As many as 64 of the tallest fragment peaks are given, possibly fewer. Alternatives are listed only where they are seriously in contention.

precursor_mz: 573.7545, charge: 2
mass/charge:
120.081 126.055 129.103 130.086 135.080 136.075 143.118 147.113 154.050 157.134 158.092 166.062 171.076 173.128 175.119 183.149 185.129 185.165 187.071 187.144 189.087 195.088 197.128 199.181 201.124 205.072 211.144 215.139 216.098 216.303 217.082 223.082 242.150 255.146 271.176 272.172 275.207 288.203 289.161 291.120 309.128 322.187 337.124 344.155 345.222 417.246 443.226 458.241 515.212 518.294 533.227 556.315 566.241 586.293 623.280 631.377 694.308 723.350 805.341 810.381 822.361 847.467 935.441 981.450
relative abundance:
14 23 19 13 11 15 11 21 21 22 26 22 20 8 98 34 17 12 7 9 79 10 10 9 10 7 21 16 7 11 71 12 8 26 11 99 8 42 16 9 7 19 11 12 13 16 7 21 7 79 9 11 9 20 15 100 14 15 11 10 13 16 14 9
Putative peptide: [+27.9949]-HGNSHQGEPR - probable
Formula: C45H67N19O17 | Bond coverage: 8 of 9 | Protein match: Keratin, type I cytoskeletal 10 (KRT10, P13645) | Location: 185-194 | Protein's organism: Homo sapiens
Matched peaks:
mz,ion
175.119,y1 +R
272.172,y2 +P
458.241,y4 +GE
586.293,y5 +Q
723.350,y6 +H
810.381,y7 +S
981.450,y9 +GN
166.062,b1 +[+27.9949]-H
223.082,b2 +G
337.124,b3 +N
158.092,y1-17
255.146,y2-17
205.072,b2-18
195.088,a2
309.128,a3

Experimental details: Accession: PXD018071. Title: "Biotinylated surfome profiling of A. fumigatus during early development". The sample was taken from Aspergillus fumigatus CEA10. Cleavage enzyme: trypsin. Analysis was carried out on Q Exactive HF.